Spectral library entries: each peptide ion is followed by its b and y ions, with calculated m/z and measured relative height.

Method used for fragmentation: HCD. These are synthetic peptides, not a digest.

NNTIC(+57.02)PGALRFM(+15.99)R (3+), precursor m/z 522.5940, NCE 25
175.119 2 y1
229.093 30 b2
330.141 10 b3
433.737 2 y7(2+)
443.225 1 b4
482.263 47 y8(2+)
562.279 100 y9(2+)
618.821 79 y10(2+)
669.344 82 y11(2+)
726.366 6 y12(2+)

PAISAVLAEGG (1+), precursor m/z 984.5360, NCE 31
169.097 34 b2
282.181 60 b3
369.213 25 b4
440.250 94 b5
539.319 100 b6
652.403 35 b7
723.440 14 b8
852.483 6 b9
909.504 6 b10

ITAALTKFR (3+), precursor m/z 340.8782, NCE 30
175.119 18 y1
215.139 7 b2
276.169 11 y4(2+)
286.176 3 b3
322.187 17 y2
332.711 22 y5(2+)
357.213 4 b4
368.229 36 y6(2+)
403.748 24 y7(2+)
450.282 31 y3
454.272 13 y8(2+)
551.330 100 y4
664.414 54 y5
735.451 72 y6
806.488 10 y7

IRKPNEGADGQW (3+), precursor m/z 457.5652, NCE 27
205.097 80 y1
270.192 11 b2
369.716 5 b6(2+)
398.227 6 b7(2+)
398.287 6 b3
433.746 32 b8(2+)
491.259 83 b9(2+)
519.770 43 b10(2+)
583.799 100 b11(2+)
609.383 6 b5
738.426 6 b6
795.447 4 b7
866.484 9 b8
981.511 4 b9
1038.533 8 b10

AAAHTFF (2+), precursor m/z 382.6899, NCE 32
143.081 31 b2
166.086 100 y1
214.119 3 b3
313.155 6 y2
351.178 24 b4
452.225 29 b5
551.261 12 y4
599.294 7 b6
622.298 10 y5
693.336 7 y6

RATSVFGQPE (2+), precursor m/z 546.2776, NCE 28
148.060 1 y1
245.113 100 y2
331.685 1 b6(2+)
360.195 2 b7(2+)
515.294 6 b5
662.362 6 b6
719.383 2 b7
847.442 40 b8

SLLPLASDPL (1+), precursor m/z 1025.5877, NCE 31
201.123 33 b2
229.155 70 y2
314.207 33 b3
344.182 11 y3
411.260 19 b4
524.344 15 b5
595.381 30 b6
712.388 100 y7
797.440 15 b8
825.472 11 y8

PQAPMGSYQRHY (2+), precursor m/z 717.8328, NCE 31
182.081 5 y1
226.119 100 b2
297.156 64 b3
319.140 5 y2
394.208 2 b4
455.712 2 y7(2+)
475.241 4 y3
521.232 4 y8(2+)
525.249 2 b5
569.759 30 y9(2+)
603.300 4 y4
605.277 24 y10(2+)
627.296 7 b11(2+)
669.302 5 b7
766.363 4 y5
853.395 5 y6
910.417 18 y7
1041.457 10 y8
1116.526 1 b10
1138.510 94 y9
1209.547 45 y10
1337.606 3 y11